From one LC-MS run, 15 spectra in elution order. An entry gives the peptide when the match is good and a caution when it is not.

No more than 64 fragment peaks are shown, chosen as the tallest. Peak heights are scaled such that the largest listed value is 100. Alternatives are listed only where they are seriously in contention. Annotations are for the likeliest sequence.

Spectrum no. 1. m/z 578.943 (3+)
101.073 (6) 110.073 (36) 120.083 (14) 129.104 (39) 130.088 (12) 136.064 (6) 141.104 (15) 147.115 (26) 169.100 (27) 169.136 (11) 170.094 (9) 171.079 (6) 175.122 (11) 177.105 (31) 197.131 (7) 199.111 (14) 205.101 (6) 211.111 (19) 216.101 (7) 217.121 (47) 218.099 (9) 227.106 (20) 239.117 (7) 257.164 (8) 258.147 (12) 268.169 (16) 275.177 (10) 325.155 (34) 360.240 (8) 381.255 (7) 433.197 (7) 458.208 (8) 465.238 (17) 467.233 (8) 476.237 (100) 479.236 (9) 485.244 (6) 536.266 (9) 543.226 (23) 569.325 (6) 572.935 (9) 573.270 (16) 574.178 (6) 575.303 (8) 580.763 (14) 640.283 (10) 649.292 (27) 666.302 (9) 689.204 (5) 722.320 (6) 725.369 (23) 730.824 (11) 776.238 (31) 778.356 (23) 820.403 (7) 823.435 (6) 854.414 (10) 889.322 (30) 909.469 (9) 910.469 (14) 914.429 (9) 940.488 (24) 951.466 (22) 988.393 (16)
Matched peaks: y1 +K 147.12 | y2 +Q 275.18 | y7 778.36 | y8(2+) +H 458.21 | y11(2+) +TSG 580.76 | y12(2+) +H 649.29 | b2 +LN[Ammonia-loss] 211.11 | b3 +N 325.16 | b5 +IH 575.30 | b8 +TSG 820.40 | b9(2+) +H 479.24 | b11(2+) +GG 536.27 | b13(2+) +ME 666.30 | b14(2+) +E 730.82 | y1-H2O 129.10 | y1-NH3 130.09 | y2-H2O 257.16 | y2-NH3 258.15 | y12-H2O(2+) 640.28 | p-H2O(3+) 572.94 | p-NH3(3+) 573.27 | imm. Q 101.07 | imm. H 110.07
Sequence: LN[Ammonia-loss]NIHTSGHGGMEEQK
Confidence: 0.60
Competing matches: LNN[Ammonia-loss]IHTSGHGGMEEQK, probability 0.15; other, probability 0.25

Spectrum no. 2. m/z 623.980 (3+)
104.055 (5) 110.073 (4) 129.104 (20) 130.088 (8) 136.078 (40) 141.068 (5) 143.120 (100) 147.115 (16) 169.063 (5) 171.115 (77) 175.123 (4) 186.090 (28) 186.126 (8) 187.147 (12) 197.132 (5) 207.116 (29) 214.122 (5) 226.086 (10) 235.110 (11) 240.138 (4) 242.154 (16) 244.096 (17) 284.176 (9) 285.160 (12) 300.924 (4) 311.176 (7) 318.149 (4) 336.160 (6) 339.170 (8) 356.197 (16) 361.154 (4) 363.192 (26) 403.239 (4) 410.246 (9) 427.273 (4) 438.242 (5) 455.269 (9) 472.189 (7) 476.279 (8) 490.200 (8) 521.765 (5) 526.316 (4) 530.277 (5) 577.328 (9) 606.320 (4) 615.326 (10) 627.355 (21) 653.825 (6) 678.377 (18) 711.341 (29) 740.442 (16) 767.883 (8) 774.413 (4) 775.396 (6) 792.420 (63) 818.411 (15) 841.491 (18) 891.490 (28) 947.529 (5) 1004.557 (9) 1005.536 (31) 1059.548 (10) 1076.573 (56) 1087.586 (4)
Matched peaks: y1 +K 147.12 | y11(2+) 653.83 | y12(2+) +N[Deamidated] 711.34 | y13(2+) +I 767.88 | y14(2+) +T 818.41 | b2 +AY 235.11 | b3 +T 336.16 | y1-H2O 129.10 | y1-NH3 130.09 | y6-NH3 792.42 | b3-H2O 318.15 | a2 207.12 | imm. H 110.07 | imm. Y 136.08
Sequence: AYTIN[Deamidated]GESHSYEELKK
Confidence: 0.75
Competing matches: other, probability 0.25

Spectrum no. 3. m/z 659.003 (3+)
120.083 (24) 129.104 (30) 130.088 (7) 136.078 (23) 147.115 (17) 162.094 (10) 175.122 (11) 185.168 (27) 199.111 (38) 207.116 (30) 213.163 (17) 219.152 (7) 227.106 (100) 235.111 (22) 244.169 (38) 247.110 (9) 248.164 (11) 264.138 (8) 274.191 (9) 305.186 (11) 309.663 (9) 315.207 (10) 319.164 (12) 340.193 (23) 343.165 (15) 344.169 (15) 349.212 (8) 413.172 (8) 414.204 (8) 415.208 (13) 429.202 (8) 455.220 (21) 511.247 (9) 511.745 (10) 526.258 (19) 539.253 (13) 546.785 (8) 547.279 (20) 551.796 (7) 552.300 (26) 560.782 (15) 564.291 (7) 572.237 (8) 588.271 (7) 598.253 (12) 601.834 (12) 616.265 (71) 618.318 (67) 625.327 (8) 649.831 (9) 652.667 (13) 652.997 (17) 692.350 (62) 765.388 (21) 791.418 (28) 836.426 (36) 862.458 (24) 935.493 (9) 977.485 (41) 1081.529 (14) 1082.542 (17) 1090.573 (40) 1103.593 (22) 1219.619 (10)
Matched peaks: y1 +K 147.12 | y2 +T 248.16 | y3 +T 349.21 | y6 +PGD 618.32 | y6(2+) 309.66 | y7 +F 765.39 | y8 +A 836.43 | y9 +V 935.49 | y1-H2O 129.10 | y1-NH3 130.09 | b8-H2O(2+) 511.25 | b9-H2O(2+) 560.78 | a2 264.14 | p-H2O(3+) 652.67 | p-NH3(3+) 653.00 | imm. F 120.08 | imm. Y 136.08 | b8-H2O(2+) M+1 511.75
Sequence: QYKDNKDFVAFPGDTTK isolated at M+1
Confidence: 0.98
Bonds covered: 7 of 16

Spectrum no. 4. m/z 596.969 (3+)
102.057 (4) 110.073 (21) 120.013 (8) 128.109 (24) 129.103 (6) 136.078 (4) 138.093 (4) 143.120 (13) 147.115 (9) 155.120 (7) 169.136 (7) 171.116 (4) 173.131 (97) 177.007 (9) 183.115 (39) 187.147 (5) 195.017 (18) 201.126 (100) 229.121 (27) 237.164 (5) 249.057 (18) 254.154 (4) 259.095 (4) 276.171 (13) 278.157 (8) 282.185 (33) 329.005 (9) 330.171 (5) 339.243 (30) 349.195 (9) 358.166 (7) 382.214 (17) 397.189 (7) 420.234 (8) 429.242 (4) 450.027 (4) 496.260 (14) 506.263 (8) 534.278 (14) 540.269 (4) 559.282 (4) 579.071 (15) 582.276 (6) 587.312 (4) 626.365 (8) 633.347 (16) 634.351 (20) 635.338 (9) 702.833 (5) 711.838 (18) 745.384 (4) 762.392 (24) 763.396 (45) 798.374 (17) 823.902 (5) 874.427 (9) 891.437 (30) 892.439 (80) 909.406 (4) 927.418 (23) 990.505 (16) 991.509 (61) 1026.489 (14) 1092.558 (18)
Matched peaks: y2 +TR 276.17 | y4 +TE 506.26 | y6 +YE 798.37 | y7 +E 927.42 | y8 +V 1026.49 | y9(2+) +H 582.28 | y12(2+) +STA 711.84 | y14(3+) +T[Dehydrated]I 540.27 | b2 +GI 171.12 | b3 +T[Dehydrated] 254.15 | b7 626.37 | b8(2+) +H 382.21 | y7-H2O 909.41 | y12-H2O(2+) 702.83 | a2 143.12 | int STAH 397.19 | imm. E 102.06 | imm. H 110.07 | imm. Y 136.08
Sequence: GIT[Dehydrated]ISTAHVEYETETR
Confidence: 0.30
Competing matches: GITIST[Dehydrated]AHVEYETETR, probability 0.25; GITIS[Dehydrated]TAHVEYETETR, probability 0.20; other, probability 0.25

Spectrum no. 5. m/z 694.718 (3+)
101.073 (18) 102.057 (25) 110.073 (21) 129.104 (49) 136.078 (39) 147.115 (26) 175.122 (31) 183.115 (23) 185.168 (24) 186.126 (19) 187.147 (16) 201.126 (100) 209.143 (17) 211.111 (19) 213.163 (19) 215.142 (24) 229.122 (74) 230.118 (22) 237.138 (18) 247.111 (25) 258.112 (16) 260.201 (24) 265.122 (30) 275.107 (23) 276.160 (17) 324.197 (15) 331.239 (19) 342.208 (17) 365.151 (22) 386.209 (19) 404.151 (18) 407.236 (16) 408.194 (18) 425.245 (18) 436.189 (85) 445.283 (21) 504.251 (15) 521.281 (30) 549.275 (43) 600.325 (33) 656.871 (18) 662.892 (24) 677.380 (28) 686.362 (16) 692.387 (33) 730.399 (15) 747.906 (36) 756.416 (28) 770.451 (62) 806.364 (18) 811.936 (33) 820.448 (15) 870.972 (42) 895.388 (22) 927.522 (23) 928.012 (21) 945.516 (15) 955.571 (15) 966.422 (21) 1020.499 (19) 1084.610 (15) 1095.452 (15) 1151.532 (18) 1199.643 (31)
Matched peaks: y1 +K 147.12 | y2 +E 276.16 | y7 770.45 | y9 +GK 955.57 | y10 +E 1084.61 | y11 +N[Deamidated] 1199.64 | y11(2+) 600.33 | y12(2+) +L 656.87 | y13(2+) +A 692.39 | y14(2+) +Q 756.42 | y15(2+) +Q 820.45 | y16(2+) +T 870.97 | y17(2+) +L 927.52 | b2 +EV 229.12 | b3 +L 342.21 | y1-H2O 129.10 | y14-NH3(2+) 747.91 | y15-NH3(2+) 811.94 | b2-H2O 211.11 | b3-H2O 324.20 | b4-H2O 425.25 | a1 102.06 | a2 201.13 | imm. Q 101.07
Sequence: EVLTQQALN[Deamidated]EGKPANIVEK
Confidence: 0.99
Bonds covered: 12 of 18

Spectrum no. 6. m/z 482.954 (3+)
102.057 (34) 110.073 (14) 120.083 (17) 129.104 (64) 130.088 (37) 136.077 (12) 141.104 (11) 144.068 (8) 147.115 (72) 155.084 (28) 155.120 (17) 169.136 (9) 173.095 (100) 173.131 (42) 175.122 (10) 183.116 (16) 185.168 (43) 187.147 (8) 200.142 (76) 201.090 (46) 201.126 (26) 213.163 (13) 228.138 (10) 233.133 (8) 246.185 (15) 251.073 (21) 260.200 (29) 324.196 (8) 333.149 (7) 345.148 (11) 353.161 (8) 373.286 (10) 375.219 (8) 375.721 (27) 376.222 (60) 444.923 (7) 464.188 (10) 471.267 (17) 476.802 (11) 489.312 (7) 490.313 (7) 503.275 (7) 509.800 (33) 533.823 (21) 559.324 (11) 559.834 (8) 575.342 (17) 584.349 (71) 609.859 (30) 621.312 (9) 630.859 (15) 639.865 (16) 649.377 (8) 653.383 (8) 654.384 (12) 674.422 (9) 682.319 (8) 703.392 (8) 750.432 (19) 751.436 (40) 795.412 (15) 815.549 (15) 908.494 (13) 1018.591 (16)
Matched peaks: y1 +K 147.12 | y2 +V 246.19 | y6 674.42 | y9 +TDK 1018.59 | y9(2+) 509.80 | y11(2+) +TV 609.86 | b2 +NI 228.14 | y1-H2O 129.10 | y1-NH3 130.09 | a2 200.14
Sequence: NITVTDKDSLIVK isolated at M+1
Confidence: 0.99
Bonds covered: 5 of 12

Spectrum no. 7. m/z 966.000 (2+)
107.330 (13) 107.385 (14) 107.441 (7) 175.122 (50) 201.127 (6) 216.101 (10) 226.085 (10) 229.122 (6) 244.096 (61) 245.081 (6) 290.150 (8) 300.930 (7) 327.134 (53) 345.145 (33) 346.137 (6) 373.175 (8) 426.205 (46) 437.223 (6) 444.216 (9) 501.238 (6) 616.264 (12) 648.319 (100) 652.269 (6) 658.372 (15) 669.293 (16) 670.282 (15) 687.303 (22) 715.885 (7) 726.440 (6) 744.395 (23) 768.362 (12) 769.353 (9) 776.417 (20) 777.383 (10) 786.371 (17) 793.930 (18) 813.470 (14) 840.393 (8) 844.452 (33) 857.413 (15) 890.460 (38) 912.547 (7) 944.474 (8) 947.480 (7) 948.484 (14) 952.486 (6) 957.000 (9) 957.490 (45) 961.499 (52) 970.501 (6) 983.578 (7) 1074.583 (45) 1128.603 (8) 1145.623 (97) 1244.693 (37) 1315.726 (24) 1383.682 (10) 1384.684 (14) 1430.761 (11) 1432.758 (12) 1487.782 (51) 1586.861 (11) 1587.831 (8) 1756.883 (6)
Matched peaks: y1 +R 175.12 | y2 +D 290.15 | y3 +F 437.22 | y5 +PN 648.32 | y6 +K 776.42 | y7 +N 890.46 | y8 +A 961.50 | y9 +L 1074.58 | y10 +A 1145.62 | y11 +V 1244.69 | y12 +A 1315.73 | y12(2+) 658.37 | y13 +N[Deamidated] 1430.76 | y13(2+) 715.89 | y14 +G 1487.78 | y14(2+) 744.40 | y15 +V 1586.86 | y15(2+) 793.93 | y16(2+) +T 844.45 | b2 +NE 244.10 | b3 +T 345.15 | b4 +V 444.22 | b5 +G 501.24 | b6 +N[Deamidated] 616.26 | b7 +A 687.30 | b8 +V 786.37 | b9 +A 857.41 | b10 +L 970.50 | b17 1756.88 | y8-NH3 944.47 | y10-NH3 1128.60 | b2-H2O 226.09 | b3-H2O 327.13 | b4-H2O 426.21 | b7-H2O 669.29 | b7-NH3 670.28 | b8-H2O 768.36 | b8-NH3 769.35 | b9-NH3 840.39 | b10-H2O 952.49 | a2 216.10 | p-H2O(2+) 957.00 | p-NH3(2+) 957.49 | int TV 201.13 | int TVGN[Deamidated] 373.18
Sequence: NETVGN[Deamidated]AVALANKPNFDR
Confidence: 0.99
Bonds covered: 15 of 17

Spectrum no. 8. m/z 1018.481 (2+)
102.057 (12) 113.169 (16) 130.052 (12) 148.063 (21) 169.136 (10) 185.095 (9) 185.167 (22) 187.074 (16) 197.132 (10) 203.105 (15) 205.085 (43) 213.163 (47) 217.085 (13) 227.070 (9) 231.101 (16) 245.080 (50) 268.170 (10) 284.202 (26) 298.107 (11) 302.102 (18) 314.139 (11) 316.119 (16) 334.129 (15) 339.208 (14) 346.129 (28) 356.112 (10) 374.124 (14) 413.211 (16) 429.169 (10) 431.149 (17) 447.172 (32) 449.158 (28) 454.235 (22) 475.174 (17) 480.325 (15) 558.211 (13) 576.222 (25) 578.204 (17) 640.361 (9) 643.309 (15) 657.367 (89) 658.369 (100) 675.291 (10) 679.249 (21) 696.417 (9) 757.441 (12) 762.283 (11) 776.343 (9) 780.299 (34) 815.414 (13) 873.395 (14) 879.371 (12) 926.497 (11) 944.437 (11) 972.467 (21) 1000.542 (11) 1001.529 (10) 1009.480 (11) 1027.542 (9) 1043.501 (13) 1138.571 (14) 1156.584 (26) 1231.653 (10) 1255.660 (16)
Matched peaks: y1 +E 148.06 | y2 +G 205.09 | y3 +E 334.13 | y4 +D 449.16 | y5 +E 578.20 | y6 +T 679.25 | y7 +T 780.30 | y8 +V 879.37 | b2 +LV 213.16 | b3 +A 284.20 | b5 +PV 480.33 | b9 926.50 | b10 +T 1027.54 | b11 +E 1156.58 | b12 +V 1255.66 | y1-H2O 130.05 | y2-H2O 187.07 | y3-H2O 316.12 | y4-H2O 431.15 | y7-H2O 762.28 | b11-H2O 1138.57 | a2 185.17 | int VAP 268.17 | int DEG 302.10 | int TED 346.13 | int EDE-H2O 356.11 | int EDE 374.12 | int PVSE 413.21 | int TEDE 475.17 | imm. E 102.06
Sequence: LVAPVSETETEVTTEDEGE isolated at M+1
Confidence: 0.99
Bonds covered: 13 of 18

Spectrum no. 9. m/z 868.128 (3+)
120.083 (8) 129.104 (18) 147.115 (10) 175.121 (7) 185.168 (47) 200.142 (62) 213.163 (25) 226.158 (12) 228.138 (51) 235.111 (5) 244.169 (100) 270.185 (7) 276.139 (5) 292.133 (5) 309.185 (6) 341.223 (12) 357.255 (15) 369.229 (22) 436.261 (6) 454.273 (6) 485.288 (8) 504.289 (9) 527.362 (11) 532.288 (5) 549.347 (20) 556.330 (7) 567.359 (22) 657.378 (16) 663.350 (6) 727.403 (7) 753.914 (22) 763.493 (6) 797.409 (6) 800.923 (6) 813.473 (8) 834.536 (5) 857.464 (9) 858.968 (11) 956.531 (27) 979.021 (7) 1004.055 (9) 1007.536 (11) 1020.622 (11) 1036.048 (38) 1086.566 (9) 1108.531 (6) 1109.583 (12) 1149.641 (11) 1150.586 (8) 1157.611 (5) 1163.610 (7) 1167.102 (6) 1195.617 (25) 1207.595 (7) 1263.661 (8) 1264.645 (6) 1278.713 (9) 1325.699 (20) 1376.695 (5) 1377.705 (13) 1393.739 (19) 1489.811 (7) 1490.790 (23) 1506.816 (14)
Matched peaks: y1 +R 175.12 | y5 485.29 | y6 +A 556.33 | y7 +T 657.38 | y9 +GV 813.47 | y12 +EGS 1086.57 | y13 +A 1157.61 | y15 +PA 1325.70 | y15(2+) 663.35 | y16(2+) +K 727.40 | y17(2+) +M[Oxidation] 800.92 | y18(2+) +L 857.46 | y21(2+) +GSV 979.02 | y22(2+) +G 1007.54 | y23(2+) +G 1036.05 | y24(2+) +F 1109.58 | y25(2+) +N[Deamidated] 1167.10 | y26(2+) +G 1195.62 | y26(3+) 797.41 | b2 +VL 213.16 | b3 +G 270.19 | b5 +N[Deamidated]F 532.29 | y23-CH4SO(2+) 1004.06 | y26-CH4SO(2+) 1163.61 | a2 185.17 | a5 504.29 | imm. F 120.08
Sequence: VLGN[Deamidated]FGGGSVLM[Oxidation]KPAAEGSGVTAGGPVR
Confidence: 0.98
Bonds covered: 17 of 27

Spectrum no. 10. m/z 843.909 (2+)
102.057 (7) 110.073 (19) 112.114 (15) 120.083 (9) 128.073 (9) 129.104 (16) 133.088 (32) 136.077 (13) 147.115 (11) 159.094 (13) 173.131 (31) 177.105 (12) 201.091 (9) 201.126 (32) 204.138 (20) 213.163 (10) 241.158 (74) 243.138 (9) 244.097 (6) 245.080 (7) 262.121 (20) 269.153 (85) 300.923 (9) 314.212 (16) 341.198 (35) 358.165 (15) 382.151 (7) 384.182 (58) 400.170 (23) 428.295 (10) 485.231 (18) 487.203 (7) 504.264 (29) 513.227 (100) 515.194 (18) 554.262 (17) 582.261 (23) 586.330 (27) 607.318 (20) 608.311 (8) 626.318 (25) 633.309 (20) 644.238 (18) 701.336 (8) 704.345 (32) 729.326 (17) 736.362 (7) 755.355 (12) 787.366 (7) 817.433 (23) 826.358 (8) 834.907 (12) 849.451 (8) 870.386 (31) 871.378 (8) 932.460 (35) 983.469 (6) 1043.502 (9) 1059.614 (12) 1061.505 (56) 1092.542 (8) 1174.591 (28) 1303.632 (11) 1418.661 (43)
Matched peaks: y1 +K 147.12 | y2 +G 204.14 | y3 +H 341.20 | y4 +Y 504.26 | y5 +E 633.31 | y6 +A 704.35 | y7 +L 817.43 | y8 +D 932.46 | y9 +E 1061.51 | y10 +L 1174.59 | y11 +E 1303.63 | y12 +D 1418.66 | b2 +[Delta:H(2)C(2)]-IE 269.15 | b3 +D 384.18 | b4 +E 513.23 | b5 +L 626.32 | b6 +E 755.36 | b7 +D 870.39 | b8 +L 983.47 | y1-H2O 129.10 | y9-H2O 1043.50 | a1 112.11 | a2 241.16 | a4 485.23 | p-H2O(2+) 834.91 | int AE 201.09 | int EL 243.14 | int ED 245.08 | int DEL 358.17 | int EYHG 487.20 | imm. E 102.06 | imm. H 110.07 | imm. Y 136.08
Sequence: [Delta:H(2)C(2)]-IEDELEDLAEYHGK
Confidence: 0.70
Competing matches: other, probability 0.30

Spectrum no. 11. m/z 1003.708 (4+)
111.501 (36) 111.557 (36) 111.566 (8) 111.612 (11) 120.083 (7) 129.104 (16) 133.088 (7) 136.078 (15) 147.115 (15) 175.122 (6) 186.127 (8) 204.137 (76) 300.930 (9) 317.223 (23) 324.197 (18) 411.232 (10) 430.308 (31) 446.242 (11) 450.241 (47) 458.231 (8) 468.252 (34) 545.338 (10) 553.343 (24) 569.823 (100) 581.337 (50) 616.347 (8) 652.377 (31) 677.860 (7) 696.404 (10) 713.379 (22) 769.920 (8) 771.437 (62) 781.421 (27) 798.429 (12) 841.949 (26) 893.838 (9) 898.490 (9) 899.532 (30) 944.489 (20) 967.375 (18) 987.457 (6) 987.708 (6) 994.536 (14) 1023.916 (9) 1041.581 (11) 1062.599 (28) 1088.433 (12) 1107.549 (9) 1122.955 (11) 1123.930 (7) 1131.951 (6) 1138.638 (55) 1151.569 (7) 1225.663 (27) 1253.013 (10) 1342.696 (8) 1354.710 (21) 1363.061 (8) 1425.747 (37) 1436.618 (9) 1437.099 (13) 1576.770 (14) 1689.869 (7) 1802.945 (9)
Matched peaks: y1 +R 175.12 | y4 +GVD 446.24 | y6 +GI 616.35 | y11 1041.58 | y12 +P 1138.64 | y12(2+) 569.82 | y14 +GM[Oxidation] 1342.70 | b15(2+) 893.84 | b16(2+) +F 967.38 | b17(2+) +L 1023.92 | b18(2+) +E 1088.43 | b19(2+) +S 1131.95 | b21(2+) +LE 1253.01 | b23(2+) +YG 1363.06 | b19-H2O(2+) 1122.96 | imm. F 120.08 | imm. Y 136.08
Sequence: EREEGNDEAHEMDEDFLESLEYGM[Oxidation]PPTGGLGIGVDR isolated at M+2
Confidence: 0.90
Bonds covered: 13 of 35

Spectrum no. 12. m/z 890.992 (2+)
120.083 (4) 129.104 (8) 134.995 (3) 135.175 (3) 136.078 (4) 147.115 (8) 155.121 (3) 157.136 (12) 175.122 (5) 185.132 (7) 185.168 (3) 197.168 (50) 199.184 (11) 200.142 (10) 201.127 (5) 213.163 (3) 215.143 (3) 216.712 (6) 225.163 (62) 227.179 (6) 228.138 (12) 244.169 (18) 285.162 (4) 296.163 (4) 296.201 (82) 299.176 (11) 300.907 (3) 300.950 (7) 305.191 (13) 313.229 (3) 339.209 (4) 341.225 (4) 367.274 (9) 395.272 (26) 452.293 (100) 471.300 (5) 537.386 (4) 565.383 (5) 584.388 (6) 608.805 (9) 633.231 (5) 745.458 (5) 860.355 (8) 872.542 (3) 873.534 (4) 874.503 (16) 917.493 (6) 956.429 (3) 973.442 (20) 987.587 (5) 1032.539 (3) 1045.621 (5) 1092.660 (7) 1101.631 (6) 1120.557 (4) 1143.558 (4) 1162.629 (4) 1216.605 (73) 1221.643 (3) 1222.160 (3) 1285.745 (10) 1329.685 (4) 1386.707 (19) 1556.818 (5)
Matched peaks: y1 +K 147.12 | y2 +P 244.17 | y4 +NI 471.30 | y5 +L 584.39 | y8 +SMD 917.49 | y11 +PSD 1216.61 | y11(2+) 608.81 | y12 +L 1329.69 | y13 +G 1386.71 | y15 +AV 1556.82 | b2 +[Delta:H(2)C(2)]-VV 225.16 | b3 +A 296.20 | b4 +V 395.27 | b5 +G 452.29 | b6 +L 565.38 | y1-H2O 129.10 | a2 197.17 | a4 367.27 | a6 537.39 | int LN-CO 200.14 | int LN 228.14 | int LNI 341.23 | int PSDSMD 633.23
Sequence: [Delta:H(2)C(2)]-VVAVGLPSDSMDLNIPK
Confidence: 0.90
Bonds covered: 10 of 16

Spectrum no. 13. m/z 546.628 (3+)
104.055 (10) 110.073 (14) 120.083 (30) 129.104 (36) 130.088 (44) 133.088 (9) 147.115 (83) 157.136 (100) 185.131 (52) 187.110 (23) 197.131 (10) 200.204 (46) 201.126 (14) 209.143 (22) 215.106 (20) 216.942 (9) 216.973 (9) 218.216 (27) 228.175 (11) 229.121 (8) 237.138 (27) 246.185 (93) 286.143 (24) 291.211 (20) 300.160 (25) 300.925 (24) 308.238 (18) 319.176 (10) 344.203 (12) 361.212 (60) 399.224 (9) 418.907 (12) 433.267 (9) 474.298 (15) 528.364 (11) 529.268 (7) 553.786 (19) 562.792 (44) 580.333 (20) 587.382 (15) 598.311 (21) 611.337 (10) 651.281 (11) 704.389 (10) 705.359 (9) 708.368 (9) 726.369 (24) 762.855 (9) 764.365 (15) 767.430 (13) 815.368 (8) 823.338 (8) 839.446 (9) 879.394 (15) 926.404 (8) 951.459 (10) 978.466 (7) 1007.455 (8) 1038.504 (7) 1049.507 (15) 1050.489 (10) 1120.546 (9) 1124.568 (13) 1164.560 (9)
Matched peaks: y1 +K 147.12 | y2 +V 246.19 | y3 +D 361.21 | y4 +L 474.30 | y5 +L 587.38 | y6 +D[Cation:Al] 726.37 | y7 +L 839.45 | b2 +LA 185.13 | b3 +D 300.16 | b4 +V 399.22 | b11 1164.56 | y1-H2O 129.10 | y1-NH3 130.09 | y2-H2O 228.18 | y6-H2O 708.37 | a2 157.14 | int DV-CO 187.11 | int LD-CO 201.13 | int DV 215.11 | int LD 229.12 | int ADV 286.14 | imm. M 104.06
Sequence: LADVAPTMLDLLDVK + an aluminium ion in place of three protons (+23.958 Da) (site open)
Confidence: 0.90

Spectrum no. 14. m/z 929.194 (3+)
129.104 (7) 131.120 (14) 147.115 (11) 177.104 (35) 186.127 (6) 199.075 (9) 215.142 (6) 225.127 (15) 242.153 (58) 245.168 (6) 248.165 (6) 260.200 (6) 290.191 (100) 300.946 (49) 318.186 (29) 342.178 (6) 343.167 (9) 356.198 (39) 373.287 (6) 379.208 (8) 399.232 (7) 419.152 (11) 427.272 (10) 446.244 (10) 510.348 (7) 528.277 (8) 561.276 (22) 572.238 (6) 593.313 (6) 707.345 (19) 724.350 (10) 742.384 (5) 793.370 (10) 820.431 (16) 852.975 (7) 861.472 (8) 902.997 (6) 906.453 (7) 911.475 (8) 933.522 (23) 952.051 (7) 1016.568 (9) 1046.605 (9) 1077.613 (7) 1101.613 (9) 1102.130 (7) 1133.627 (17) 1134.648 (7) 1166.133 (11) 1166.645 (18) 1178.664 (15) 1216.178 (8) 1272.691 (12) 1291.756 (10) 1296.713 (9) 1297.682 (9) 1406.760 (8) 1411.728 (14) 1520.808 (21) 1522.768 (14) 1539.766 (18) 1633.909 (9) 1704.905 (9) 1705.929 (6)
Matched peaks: y1 +K 147.12 | y2 +L 260.20 | y3 +L 373.29 | y4 +H 510.35 | y10 1077.61 | y11 +T 1178.66 | y12 +L 1291.76 | y13 +D 1406.76 | y14 +N 1520.81 | y15 +I 1633.91 | y16 +A 1704.91 | y16(2+) 852.98 | y18(2+) +VV 952.05 | y19(2+) +E 1016.57 | y21(2+) +GL 1101.61 | y22(2+) +E 1166.13 | y24(2+) +NV 1272.69 | b2 +IQ 242.15 | b3 +N 356.20 | y1-H2O 129.10 | b2-NH3 225.13 | b11-H2O 1134.65 | int QNV 342.18 | int NVE 343.17 | y22(2+) M+1 1166.65
Sequence: IQNVEGLEVVAINDLTD[Dehydrated]ASQLAHLLK
Confidence: 0.45
Competing matches: IQNVEGLEVVAINDLTDAS[Dehydrated]QLAHLLK, probability 0.35; IQNVEGLEVVAINDLT[Dehydrated]DASQLAHLLK, probability 0.05; other, probability 0.15

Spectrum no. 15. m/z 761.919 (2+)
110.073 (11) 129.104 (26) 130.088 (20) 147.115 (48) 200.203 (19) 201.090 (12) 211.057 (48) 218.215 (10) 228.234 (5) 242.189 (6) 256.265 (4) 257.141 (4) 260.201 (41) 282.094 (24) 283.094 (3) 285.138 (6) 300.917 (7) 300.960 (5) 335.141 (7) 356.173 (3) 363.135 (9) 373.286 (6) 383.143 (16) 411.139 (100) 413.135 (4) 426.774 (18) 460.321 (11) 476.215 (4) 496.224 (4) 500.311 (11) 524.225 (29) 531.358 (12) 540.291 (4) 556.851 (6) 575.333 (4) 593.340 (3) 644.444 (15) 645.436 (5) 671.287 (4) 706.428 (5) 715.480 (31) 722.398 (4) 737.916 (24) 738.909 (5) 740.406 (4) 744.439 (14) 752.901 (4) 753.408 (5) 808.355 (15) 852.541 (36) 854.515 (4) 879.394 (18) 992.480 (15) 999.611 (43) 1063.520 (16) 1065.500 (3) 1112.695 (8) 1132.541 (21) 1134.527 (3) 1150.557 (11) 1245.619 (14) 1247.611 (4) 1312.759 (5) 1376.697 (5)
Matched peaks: y1 +K 147.12 | y2 +L 260.20 | y3 +I 373.29 | y4 +S 460.32 | y5 +A 531.36 | y6 +L 644.44 | y7 +A 715.48 | y8 +H 852.54 | y8(2+) 426.77 | y9 +F 999.61 | y9(2+) 500.31 | y10 +I 1112.70 | y10(2+) 556.85 | b4 411.14 | b5 +I 524.23 | b6 +F 671.29 | b7 +H 808.36 | b8 +A 879.39 | b9 +L 992.48 | b10 +A 1063.52 | b11 +S 1150.56 | y1-H2O 129.10 | y1-NH3 130.09 | y2-H2O 242.19 | b11-H2O 1132.54 | b12-H2O 1245.62 | a4 383.14 | a5 496.22 | p-NH3(2+) 753.41 | int FH-CO 257.14 | int FH 285.14 | imm. H 110.07
Sequence: MGAEIFHALASILK with a sodium ion in place of a proton (+21.982 Da); the site is not settled
Confidence: 0.90

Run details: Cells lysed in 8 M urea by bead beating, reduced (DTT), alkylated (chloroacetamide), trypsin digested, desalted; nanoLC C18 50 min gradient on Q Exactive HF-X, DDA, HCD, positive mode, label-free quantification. Experimental condition: material: bacterial cells; medium: meat simulation medium; time: exponential growth phase. Digestion enzyme: trypsin. Acquired on Q Exactive HF-X with HCD.